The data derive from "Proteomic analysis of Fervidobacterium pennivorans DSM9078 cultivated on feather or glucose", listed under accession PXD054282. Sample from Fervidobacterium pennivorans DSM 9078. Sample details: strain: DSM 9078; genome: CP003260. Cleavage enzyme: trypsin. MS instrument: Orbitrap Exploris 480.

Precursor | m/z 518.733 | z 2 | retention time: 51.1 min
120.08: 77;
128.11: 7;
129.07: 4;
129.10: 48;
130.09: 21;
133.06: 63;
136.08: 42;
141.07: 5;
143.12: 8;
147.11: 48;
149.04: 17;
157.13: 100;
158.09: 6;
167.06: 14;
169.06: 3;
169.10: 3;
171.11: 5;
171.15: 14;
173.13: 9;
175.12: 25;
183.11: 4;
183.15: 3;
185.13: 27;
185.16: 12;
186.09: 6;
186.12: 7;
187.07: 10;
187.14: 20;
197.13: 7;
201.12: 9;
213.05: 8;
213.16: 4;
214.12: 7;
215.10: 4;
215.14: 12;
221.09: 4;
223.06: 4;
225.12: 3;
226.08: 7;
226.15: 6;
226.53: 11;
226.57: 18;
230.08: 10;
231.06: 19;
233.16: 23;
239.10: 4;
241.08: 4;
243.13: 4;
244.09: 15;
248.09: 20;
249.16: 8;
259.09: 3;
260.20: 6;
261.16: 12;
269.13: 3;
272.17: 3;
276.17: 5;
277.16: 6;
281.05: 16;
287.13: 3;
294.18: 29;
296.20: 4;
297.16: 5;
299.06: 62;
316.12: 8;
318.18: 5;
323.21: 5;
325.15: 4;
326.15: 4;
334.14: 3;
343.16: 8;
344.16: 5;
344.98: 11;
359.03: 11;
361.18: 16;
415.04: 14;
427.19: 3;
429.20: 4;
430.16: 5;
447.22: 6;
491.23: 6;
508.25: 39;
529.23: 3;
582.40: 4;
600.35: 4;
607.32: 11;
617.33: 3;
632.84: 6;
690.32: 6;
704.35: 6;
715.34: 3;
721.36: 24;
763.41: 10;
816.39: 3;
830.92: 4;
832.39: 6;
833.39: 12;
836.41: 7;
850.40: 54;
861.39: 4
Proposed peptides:
  FLGEENVDN, probability 0.99
Modifications: none
Elemental formula: C44H65N11O18
Theoretical neutral mass: 1035.4509 Da
Intensity explained: 18%
Taxon: Fervidobacterium pennivorans
Neutral mass: 1035.451 Da
Order not shown by the fragments: F1-L2, E5-N6
What each peak is:
- 120.08: Imm-F
- 133.06: y1
- 233.16: a2
- 248.09: y2
- 231.06: y2-NH3
- 261.16: b2
- 230.08: y2-H2O
- 690.32: b6
- 447.22: b4
- 318.18: b3
Looks chimeric with: AIENVFGER (2+), giving y1 175.12, b2 185.13, y3 361.18, y4 508.25, y5 607.32, y6 721.36, y7 850.40